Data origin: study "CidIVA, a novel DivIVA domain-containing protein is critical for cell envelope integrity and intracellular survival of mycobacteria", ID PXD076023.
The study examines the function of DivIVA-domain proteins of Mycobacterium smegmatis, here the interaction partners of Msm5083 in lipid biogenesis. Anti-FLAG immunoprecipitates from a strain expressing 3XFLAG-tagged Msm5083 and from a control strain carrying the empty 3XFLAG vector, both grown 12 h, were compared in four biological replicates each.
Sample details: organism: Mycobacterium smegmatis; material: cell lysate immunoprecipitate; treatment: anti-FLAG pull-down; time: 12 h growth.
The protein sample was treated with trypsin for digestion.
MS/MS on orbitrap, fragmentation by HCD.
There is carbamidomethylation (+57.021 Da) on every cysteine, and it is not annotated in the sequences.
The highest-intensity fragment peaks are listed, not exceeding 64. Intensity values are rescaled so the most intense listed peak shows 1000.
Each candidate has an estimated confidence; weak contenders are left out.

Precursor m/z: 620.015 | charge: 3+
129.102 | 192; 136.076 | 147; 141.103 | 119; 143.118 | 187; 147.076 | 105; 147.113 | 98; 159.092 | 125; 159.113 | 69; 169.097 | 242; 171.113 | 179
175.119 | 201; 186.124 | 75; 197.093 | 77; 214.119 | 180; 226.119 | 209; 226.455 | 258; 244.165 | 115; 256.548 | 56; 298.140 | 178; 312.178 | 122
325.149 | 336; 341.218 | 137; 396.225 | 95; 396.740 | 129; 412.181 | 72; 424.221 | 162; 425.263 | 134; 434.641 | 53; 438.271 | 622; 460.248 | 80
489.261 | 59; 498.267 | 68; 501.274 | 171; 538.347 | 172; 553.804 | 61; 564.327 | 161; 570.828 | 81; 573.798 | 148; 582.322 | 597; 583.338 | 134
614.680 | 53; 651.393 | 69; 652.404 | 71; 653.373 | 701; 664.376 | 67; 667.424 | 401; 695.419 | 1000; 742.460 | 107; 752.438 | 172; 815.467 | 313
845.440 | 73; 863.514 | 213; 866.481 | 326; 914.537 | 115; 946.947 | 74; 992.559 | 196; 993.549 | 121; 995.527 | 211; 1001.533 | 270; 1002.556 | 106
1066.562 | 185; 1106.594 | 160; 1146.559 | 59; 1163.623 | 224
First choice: RPGGLTLPAENVDLLHR, probability 99%
Theoretical neutral mass: 1857.0221 Da
Precursor neutral mass: 1857.023 Da
Order not fixed by the main ion series: R1-L7
Fragment annotation: 175.119 [y1+] | 312.178 [y2+] | 425.263 [y3+] | 538.347 [y4+] | 653.373 [y5+] | 752.438 [y6+] | 866.481 [y7+] | 995.527 [y8+] | 498.267 [y8++] | 1066.562 [y9+] | 1163.623 [y10+] | 695.419 [b7+] | 396.740 [b8++] | 863.514 [b9+] | 992.559 [b10+] | 1106.594 [b11+] | 553.804 [b11++] | 489.261 [y8-H2O++] | 573.798 [y10-NH3++] | 564.327 [b6-H2O+] | 667.424 [a7+] | 141.103 [PA-CO internal] | 143.118 [GL-CO internal] | 169.097 [PA internal] | 171.113 [GL internal] | 186.124 [NV-CO internal] | 214.119 [NV internal] | 298.140 [PAE internal] | 412.181 [PAEN internal]